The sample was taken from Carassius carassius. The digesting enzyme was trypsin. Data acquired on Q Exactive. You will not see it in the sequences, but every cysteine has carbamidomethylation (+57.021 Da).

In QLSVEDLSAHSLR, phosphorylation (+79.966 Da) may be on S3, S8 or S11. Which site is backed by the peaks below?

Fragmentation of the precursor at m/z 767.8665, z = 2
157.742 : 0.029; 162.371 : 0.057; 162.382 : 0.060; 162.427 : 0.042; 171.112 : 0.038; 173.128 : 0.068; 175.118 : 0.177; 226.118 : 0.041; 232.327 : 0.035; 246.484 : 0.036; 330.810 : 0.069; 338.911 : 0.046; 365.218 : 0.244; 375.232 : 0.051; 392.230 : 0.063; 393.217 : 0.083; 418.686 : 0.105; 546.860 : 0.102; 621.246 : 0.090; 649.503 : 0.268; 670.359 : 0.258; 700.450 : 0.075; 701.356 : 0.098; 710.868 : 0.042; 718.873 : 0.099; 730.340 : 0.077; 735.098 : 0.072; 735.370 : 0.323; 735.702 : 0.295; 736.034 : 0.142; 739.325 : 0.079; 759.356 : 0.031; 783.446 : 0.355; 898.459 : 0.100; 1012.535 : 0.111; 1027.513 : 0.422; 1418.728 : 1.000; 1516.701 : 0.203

The modification must be on S3, not on S8, to fit y(6) at 670.359, y(7) at 783.446 and y(9) at 1027.513. y(6) at 670.359, y(7) at 783.446 and y(9) at 1027.513: consistent with S3, not with S11. The peptide is QLS[+79.9663]VEDLSAHSLR; the site is S3.

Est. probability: 0.99
Assigned peaks: {"175.12": "y(1)", "375.23": "y(3)", "670.36": "y(6)", "783.45": "y(7)", "392.23": "y(7)++", "898.46": "y(8)", "1027.51": "y(9)", "718.87": "p-H3PO4++", "759.36": "p-NH3++"}